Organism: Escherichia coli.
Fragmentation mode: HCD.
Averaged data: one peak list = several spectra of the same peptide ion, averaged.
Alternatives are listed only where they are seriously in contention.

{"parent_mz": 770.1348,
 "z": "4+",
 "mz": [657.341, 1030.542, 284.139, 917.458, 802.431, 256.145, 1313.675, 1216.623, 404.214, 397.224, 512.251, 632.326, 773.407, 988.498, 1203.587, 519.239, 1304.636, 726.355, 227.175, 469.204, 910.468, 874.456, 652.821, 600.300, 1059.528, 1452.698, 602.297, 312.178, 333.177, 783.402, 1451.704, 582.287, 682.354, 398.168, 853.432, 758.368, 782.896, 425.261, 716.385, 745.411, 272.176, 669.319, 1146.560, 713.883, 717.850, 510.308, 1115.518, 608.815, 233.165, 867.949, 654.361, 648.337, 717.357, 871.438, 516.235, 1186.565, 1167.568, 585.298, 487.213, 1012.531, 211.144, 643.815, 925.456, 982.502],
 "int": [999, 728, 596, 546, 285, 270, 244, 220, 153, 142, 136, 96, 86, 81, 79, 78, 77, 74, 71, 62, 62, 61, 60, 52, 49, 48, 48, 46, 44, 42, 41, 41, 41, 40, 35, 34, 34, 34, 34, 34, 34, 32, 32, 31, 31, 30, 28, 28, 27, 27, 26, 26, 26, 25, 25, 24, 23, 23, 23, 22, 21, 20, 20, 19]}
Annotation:
ion	m/z
y2 +HR	312.178
y3 +L	425.261
y5 +YQ	716.385
y6 +G	773.407
y7 +T	874.456
y8 +N	988.498
y9 +A	1059.528
y10 +S	1146.560
y11 +G	1203.587
y11++	602.297
y12 +T	1304.636
y12++	652.821
y13 +F	1451.704
y13++	726.355
y14++ +L	782.896
y16++ +GL	867.949
y17++ +D	925.456
b5	487.213
b6 +L	600.300
b8 +SA	758.368
b11 +LED	1115.518
y11-NH3	1186.565
y12-H2O++	643.815
y13-H2O++	717.357
b4-H2O	398.168
b5-H2O	469.204
b6-H2O	582.287
b7-H2O	669.319
y13-H2O++ iso1	717.850
y14++ iso1	783.402
y13 iso1	1452.698
Best candidate: ETGQALSALEDLDGLLFTGSANTGYQLHR
Match probability: 99%
Mods: none | Chemical formula: C133H209N37O47 | Monoisotopic mass: 3076.5102 Da | Share of listed intensity explained: 21%